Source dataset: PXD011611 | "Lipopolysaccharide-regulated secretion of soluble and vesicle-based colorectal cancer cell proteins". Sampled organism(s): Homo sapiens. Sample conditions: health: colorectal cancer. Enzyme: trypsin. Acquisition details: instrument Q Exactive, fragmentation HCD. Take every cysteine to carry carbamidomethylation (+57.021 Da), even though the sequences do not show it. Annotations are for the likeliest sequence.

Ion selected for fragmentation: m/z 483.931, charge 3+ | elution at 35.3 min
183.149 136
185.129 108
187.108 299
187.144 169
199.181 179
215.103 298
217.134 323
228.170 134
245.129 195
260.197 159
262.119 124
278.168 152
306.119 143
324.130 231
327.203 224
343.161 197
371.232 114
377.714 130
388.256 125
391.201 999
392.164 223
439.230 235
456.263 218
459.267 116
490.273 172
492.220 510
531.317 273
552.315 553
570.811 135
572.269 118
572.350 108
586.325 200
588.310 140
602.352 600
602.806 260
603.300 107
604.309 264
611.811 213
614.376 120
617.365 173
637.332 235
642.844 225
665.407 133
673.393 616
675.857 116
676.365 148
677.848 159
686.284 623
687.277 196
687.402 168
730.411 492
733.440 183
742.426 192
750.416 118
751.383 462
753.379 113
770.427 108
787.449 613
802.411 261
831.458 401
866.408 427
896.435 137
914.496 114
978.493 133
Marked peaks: 260.20: y2, 388.26: y3, 531.32: y4, 602.35: y5, 673.39: y6, 730.41: y7, 831.46: y8, 978.49: y9, 611.81: y11^2, 675.86: y12^2, 228.17: b2, 371.23: y3-NH3, 914.50: y9-CH4SO, 602.81: y11-H2O^2, 603.30: y11-NH3^2, 343.16: internal AE[Methyl]Q, 392.16: internal PFM[Oxidation]
First choice: VKPFM[Oxidation]TGAAE[Methyl]QIK (0.90)
Modified residues: oxidation on M5 and methylation on E10
Elemental formula: C65H108N16O19S
Calculated monoisotopic mass: 1448.7697 Da
Matched intensity: 28%
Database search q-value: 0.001